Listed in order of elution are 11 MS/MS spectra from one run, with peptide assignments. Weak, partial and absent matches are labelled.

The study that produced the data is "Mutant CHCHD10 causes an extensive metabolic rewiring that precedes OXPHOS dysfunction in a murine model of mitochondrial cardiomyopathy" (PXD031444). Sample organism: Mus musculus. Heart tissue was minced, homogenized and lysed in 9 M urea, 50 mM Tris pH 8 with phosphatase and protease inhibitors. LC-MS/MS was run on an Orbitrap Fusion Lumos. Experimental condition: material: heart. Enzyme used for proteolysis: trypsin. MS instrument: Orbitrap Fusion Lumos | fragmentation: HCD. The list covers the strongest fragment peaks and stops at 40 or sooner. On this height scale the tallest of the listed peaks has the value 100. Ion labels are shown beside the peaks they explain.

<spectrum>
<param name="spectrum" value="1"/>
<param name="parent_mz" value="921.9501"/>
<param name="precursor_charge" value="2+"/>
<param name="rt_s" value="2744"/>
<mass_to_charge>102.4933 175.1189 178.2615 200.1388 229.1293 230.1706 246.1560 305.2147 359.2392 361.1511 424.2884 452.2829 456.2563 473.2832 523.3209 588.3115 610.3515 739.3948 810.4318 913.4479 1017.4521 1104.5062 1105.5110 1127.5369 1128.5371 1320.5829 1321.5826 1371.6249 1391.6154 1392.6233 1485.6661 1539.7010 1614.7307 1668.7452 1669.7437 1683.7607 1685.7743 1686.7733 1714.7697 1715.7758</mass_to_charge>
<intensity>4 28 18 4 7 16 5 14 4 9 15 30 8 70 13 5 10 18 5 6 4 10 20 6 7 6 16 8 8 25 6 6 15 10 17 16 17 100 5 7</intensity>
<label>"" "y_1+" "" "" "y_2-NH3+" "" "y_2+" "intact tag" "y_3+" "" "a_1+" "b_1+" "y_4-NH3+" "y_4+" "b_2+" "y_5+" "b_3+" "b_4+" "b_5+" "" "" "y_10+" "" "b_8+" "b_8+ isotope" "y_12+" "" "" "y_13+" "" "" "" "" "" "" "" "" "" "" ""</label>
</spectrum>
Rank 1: [TMTpro]-FASEAN[Ammonia-loss]GYQDNIAR
Chance of being right: 65%

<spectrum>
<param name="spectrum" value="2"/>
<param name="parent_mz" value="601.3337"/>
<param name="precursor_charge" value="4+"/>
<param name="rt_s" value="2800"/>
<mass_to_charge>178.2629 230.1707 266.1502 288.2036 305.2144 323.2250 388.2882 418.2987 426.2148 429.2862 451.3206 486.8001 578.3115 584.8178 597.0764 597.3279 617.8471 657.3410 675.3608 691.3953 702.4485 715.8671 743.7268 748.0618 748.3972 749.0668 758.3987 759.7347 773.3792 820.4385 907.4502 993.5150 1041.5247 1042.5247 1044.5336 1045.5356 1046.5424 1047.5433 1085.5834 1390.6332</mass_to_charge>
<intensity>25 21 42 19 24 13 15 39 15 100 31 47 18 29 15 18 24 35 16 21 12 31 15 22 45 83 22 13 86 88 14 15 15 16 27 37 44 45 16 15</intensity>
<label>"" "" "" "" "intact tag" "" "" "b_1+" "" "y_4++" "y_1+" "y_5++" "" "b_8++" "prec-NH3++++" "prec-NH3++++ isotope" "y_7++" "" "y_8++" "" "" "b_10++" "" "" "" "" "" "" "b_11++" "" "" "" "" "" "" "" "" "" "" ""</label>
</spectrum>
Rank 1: [TMTpro]-IPD[Dehydrated]GERVDFDDIHRK[TMTpro]
Chance of being right: 25%
Runners-up: [TMTpro]-IPDGE[Dehydrated]RVDFDDIHRK[TMTpro] (10%)
Same sequence; the site is what is uncertain.

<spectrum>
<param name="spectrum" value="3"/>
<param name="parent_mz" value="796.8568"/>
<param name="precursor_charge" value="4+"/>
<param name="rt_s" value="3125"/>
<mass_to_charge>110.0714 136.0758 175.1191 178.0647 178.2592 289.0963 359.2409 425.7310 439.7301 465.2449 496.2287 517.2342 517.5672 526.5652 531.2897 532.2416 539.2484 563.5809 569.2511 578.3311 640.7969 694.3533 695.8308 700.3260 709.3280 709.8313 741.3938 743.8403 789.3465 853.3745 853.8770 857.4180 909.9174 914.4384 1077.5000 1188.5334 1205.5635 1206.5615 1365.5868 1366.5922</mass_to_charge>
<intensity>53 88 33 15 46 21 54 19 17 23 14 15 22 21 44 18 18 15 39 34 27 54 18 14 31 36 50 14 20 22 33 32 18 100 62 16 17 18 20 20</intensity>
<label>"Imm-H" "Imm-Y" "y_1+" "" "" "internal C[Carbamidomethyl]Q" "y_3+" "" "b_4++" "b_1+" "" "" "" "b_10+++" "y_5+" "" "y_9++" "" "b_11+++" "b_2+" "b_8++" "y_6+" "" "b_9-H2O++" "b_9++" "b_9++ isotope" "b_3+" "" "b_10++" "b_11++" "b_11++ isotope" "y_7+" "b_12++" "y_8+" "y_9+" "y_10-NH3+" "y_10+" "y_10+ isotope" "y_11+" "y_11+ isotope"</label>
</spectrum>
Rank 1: [TMTpro]-C[Carbamidomethyl]LYHTEGDHC[Carbamidomethyl]QLC[Carbamidomethyl]QYGYYGDALR at M+1
Chance of being right: 99%
Cleavages seen: 17 of 22; Protein match: Laminin subunit beta-1 (Lamb1, P02469); Residues: 1000-1022; Organism: Mus musculus

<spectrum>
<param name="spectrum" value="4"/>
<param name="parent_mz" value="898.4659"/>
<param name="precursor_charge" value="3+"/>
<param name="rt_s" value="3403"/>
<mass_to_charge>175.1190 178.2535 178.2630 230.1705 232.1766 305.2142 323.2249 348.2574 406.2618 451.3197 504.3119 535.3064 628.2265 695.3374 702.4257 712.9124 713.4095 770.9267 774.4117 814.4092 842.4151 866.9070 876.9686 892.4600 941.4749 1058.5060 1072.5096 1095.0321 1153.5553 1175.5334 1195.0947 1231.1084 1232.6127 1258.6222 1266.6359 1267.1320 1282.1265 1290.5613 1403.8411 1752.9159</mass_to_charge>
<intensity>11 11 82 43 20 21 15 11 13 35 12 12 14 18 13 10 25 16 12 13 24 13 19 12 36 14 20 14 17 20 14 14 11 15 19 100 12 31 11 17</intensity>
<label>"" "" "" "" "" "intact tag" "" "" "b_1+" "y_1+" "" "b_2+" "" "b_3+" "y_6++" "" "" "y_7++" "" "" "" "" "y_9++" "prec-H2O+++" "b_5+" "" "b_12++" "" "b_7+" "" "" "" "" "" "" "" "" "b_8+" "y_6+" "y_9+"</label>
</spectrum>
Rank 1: [TMTpro]-TEC[Carbamidomethyl]FVPDDK[TMTpro]EEYVK[TMTpro] + a sodium ion in place of a proton (+21.982 Da) (site open)
Chance of being right: 90%
Protein match: Myosin-6 (Myh6, Q02566); Residues: 35-48; Organism: Mus musculus

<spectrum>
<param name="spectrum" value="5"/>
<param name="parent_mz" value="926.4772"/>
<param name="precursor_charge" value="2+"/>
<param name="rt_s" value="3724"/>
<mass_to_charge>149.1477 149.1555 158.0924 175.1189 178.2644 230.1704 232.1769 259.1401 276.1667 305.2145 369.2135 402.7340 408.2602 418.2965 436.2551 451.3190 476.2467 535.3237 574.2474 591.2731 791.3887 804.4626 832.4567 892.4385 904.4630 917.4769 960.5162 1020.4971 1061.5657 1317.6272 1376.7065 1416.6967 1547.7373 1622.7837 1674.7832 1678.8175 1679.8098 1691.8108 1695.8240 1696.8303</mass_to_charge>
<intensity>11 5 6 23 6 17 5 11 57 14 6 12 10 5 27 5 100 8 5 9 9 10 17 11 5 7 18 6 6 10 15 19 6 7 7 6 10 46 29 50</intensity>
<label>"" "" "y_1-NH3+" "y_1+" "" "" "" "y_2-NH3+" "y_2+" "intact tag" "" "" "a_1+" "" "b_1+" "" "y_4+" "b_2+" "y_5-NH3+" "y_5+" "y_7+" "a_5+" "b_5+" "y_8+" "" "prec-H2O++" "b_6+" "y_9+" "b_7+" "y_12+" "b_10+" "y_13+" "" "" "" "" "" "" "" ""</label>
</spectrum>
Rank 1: [TMTpro]-MVD[Dehydrated]SLQTSLDAETR
Chance of being right: 60%
Runners-up: [TMTpro]-MVDS[Dehydrated]LQTSLDAETR (25%)
Same sequence; the site is what is uncertain.

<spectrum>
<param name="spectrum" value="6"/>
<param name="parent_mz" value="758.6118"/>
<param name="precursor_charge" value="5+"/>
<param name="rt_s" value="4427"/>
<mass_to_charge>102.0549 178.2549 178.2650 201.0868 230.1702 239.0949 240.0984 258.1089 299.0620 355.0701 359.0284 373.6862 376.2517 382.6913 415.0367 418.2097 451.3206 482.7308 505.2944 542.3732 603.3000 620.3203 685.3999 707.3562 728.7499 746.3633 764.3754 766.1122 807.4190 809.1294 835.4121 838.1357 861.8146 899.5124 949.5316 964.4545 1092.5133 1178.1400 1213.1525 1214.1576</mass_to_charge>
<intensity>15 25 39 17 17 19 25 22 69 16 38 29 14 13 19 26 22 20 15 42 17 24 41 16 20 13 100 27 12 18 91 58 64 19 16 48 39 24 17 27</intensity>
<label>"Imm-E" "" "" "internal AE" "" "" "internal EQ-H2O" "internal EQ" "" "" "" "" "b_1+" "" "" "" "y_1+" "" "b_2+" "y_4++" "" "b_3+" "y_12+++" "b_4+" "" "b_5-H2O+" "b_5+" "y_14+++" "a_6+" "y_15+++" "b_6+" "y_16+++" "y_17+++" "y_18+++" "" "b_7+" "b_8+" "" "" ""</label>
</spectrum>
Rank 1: [TMTpro]-AEDSGAEQLASEIEPSREESWVSIK[TMTpro]K[TMTpro] at M+1
Chance of being right: 99%
Cleavages seen: 15 of 25; Protein match: A-kinase anchor protein 12 (Akap12, Q9WTQ5); Residues: 764-789; Organism: Mus musculus

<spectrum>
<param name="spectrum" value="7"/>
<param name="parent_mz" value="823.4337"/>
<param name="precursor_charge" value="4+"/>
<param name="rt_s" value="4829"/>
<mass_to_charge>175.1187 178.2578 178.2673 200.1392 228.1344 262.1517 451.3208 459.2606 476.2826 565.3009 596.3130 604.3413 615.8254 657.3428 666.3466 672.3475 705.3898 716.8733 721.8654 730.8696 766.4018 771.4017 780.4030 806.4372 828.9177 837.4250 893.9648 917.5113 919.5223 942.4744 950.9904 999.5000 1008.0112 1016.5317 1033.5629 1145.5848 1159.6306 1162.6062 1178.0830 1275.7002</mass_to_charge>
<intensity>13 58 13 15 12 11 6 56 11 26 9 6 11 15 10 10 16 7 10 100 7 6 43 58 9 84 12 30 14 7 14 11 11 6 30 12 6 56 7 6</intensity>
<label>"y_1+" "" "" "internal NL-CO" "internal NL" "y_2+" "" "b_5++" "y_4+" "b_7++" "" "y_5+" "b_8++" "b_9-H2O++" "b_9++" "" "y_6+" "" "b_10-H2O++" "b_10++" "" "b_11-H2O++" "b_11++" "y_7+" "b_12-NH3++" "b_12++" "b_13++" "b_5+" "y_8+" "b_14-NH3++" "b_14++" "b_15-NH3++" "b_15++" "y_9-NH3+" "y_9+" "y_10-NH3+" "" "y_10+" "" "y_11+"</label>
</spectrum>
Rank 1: [TMTpro]-IRNNDPDTTEVNLNNIENITTQTLSR at M+1
Chance of being right: 99%
Cleavages seen: 19 of 25; Protein match: Leiomodin-2 (Lmod2, Q3UHZ5); Residues: 213-238; Organism: Mus musculus

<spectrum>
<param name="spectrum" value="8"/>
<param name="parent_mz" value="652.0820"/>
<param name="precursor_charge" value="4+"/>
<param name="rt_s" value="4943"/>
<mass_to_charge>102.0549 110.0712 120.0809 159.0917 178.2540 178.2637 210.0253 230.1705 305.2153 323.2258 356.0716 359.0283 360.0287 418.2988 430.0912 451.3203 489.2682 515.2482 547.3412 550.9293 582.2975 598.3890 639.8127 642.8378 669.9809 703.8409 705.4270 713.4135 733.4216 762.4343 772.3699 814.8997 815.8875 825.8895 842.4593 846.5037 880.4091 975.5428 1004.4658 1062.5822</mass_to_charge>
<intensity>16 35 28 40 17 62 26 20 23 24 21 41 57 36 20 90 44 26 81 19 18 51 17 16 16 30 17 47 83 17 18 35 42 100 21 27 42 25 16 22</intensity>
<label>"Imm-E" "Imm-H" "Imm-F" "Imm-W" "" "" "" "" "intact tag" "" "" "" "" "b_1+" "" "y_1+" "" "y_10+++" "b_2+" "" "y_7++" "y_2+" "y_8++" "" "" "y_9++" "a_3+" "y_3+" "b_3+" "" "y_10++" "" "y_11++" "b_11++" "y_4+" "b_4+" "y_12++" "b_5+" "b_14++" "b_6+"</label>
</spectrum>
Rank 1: [TMTpro]-IEWLESHQDADIEDFK[TMTpro] + a sodium ion in place of a proton (+21.982 Da) (site open)
Chance of being right: 90%
Protein match: Endoplasmic reticulum chaperone BiP (Hspa5, P20029); Residues: 603-618; Organism: Mus musculus

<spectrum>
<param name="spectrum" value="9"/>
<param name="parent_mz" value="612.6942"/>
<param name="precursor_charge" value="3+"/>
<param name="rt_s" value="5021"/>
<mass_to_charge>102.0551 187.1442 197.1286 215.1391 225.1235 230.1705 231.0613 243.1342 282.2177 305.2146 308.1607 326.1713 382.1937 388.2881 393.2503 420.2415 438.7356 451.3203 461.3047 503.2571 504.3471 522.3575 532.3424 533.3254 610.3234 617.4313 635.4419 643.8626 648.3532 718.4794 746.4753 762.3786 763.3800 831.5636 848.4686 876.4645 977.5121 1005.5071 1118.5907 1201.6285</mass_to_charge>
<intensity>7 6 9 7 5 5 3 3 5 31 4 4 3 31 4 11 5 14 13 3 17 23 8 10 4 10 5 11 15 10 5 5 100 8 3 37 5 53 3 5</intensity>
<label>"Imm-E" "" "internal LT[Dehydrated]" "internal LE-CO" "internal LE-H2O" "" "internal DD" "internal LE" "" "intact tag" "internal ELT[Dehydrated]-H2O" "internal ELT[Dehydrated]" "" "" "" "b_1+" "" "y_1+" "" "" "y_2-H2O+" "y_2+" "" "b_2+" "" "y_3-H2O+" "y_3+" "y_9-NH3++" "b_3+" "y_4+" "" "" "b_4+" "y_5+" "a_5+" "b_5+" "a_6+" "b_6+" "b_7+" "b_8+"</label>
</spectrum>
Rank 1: [TMTpro]-DIDDLELT[Dehydrated]LAK[TMTpro]
Chance of being right: 85%
Cleavages seen: 10 of 10

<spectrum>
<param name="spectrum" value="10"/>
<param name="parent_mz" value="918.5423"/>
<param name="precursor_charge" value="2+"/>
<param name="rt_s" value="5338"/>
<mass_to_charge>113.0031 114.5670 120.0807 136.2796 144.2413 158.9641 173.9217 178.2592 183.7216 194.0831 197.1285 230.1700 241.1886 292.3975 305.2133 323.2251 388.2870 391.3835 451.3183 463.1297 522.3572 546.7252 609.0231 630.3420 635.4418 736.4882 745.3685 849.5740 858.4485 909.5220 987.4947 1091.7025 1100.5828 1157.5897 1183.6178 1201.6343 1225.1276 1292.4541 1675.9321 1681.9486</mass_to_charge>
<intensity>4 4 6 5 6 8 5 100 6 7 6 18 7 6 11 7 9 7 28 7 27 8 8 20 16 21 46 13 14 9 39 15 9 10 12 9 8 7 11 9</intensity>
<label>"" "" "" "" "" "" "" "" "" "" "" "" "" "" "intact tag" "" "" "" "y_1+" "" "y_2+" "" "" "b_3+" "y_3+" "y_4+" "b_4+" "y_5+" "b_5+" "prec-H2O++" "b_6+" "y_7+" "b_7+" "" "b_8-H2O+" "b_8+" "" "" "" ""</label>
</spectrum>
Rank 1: [TMTpro]-D[Dehydrated]IDDLELTLAK[TMTpro]
Chance of being right: 45%
Runners-up: [TMTpro]-DID[Dehydrated]DLELTLAK[TMTpro] (45%)
Same sequence; the site is what is uncertain.

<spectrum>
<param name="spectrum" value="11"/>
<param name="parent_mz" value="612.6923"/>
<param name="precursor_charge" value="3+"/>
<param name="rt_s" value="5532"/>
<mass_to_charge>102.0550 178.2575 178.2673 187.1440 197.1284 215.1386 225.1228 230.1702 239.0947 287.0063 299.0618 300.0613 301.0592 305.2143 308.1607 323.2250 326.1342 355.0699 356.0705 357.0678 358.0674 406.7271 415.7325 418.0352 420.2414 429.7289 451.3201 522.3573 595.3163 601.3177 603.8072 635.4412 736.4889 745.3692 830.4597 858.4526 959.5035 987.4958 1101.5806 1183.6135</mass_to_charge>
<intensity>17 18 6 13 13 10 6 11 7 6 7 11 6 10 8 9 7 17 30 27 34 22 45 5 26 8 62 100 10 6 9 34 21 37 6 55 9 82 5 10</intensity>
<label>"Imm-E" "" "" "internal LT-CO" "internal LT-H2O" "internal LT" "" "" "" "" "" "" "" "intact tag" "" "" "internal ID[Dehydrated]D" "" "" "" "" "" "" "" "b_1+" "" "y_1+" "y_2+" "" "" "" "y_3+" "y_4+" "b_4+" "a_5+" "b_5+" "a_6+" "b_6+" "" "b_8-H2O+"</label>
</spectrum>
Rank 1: [TMTpro]-DID[Dehydrated]DLELTLAK[TMTpro]
Chance of being right: 45%
Runners-up: [TMTpro]-DIDD[Dehydrated]LELTLAK[TMTpro] (45%)
Same sequence; the site is what is uncertain.